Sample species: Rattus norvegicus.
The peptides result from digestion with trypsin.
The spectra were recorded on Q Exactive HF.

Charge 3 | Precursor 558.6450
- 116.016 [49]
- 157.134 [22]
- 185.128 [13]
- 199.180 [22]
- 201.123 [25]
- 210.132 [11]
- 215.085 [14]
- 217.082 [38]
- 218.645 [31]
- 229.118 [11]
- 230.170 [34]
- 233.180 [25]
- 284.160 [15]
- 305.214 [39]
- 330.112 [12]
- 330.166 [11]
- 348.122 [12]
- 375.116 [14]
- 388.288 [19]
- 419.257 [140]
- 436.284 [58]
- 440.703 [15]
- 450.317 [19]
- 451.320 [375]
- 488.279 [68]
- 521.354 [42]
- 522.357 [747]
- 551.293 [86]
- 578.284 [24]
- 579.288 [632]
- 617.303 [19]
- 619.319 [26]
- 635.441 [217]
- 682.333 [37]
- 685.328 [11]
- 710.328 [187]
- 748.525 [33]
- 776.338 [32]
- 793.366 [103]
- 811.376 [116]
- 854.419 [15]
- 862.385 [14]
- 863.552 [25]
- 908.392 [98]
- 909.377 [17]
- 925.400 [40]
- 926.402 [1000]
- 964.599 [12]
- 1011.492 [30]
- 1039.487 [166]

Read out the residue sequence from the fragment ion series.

Precursor m/z 558.6450, charge 3+, neutral mass 1672.913 Da.

y fragments, read from the C-terminus, starting with one water and one proton (19.018):
y1 451.320: +432.302 = K(+304.21)
y2 522.357: +71.037 = A
y3 635.441: +113.084 = L/I
y4 748.525: +113.084 = L/I
y5 863.552: +115.027 = D
y6 964.599: +101.047 = T
Last y ion to MH+: 709.32 = an unassigned stretch

Stepping through the b ions from the N-terminus, beginning from a proton (1.007):
b1 419.257: +418.250 = N with the terminal +304.21
b2 579.288: +160.031 = C(+57.02)
b3 710.328: +131.040 = M
b4 811.376: +101.048 = T
b5 926.402: +115.026 = D
b6 1039.487: +113.085 = L/I
The gap from the last b ion to the whole peptide (MH+, less water) is 616.42, which corresponds to an unassigned stretch

Match = [TMTpro]-NC[Carbamidomethyl]MTDLLAK[TMTpro], mass (calc.) = 1672.914 Da. These steps cannot tell L from I.

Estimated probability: 99%
Matched peaks: 926.402: b5+ | 522.357: y2+ | 579.288: b2+ | 451.320: y1+ | 635.441: y3+ | 710.328: b3+ | 1039.487: b6+ | 419.257: b1+ | 811.376: b4+ | 793.366: b4-H2O+ | 908.392: b5-H2O+ | 551.293: a2+ | 305.214: tag ion | 217.082: TD internal | 682.333: a3+ | 748.525: y4+ | 1011.492: a6+ | 201.123: DL-CO internal | 863.552: y5+ | 157.134: LA-CO internal | 909.377: b5-NH3+ | 185.128: LA internal | 330.112: MTD-H2O internal | 348.122: MTD internal | 964.599: y6+ | 330.166: TDL internal | 229.118: DL internal